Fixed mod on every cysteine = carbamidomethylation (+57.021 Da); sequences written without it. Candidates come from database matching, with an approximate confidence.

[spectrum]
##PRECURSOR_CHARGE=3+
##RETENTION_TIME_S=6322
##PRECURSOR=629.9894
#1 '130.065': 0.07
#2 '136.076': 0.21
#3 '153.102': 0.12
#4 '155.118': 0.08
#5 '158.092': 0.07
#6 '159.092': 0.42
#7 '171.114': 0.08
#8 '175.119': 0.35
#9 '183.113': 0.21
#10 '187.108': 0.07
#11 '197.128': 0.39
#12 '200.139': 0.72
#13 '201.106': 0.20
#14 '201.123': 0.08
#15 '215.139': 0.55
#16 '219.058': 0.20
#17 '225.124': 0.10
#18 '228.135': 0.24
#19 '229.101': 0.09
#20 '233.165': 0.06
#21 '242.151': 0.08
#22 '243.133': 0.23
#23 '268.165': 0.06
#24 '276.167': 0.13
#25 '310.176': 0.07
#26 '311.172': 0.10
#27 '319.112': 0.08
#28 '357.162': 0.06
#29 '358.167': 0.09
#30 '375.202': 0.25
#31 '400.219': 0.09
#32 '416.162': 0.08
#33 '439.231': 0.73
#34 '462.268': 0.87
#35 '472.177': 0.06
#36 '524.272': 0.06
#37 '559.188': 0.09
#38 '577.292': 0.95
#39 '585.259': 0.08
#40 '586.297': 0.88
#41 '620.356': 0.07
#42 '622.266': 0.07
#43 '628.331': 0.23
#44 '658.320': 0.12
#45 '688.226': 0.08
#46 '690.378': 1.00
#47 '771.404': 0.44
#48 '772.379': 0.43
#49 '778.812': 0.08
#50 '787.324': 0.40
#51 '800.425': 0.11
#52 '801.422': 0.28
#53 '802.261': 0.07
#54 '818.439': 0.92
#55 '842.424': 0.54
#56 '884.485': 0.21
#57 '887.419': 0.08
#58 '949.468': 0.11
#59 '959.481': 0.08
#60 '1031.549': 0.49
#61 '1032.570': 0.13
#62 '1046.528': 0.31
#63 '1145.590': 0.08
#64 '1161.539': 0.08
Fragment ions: 690.378 -> y(6), 577.292 -> y(5), 818.439 -> y(7), 462.268 -> y(4), 842.424 -> b(9), 175.119 -> y(1), 1046.528 -> y(9), 801.422 -> y(7)-NH3, 628.331 -> b(7), 153.102 -> b(2)-H2O, 949.468 -> y(8), 800.425 -> y(7)-H2O, 311.172 -> b(4)-H2O, 242.151 -> b(3), 1161.539 -> y(10), 171.114 -> b(2), 158.092 -> y(1)-NH3, 357.162 -> internal PMQ
Putative IDs: {"IGASLADVDPMQLDTSVR": "99%"}
Modified residues: none; Formula: C79H134N22O29S; Calculated mass: 1886.9408 Da; Error: +3.0 ppm; Matched intensity: 40%; Cleavages seen: 11 of 17; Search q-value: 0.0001

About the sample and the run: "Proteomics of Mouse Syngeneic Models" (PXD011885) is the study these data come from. Derived from Mus musculus. Recorded for this sample: strain: 4T1; tumor type: breast cancer; extract: membrane-enriched fraction. Enzyme used for proteolysis: trypsin. Instrument used: Q Exactive. Fragmentation used: HCD.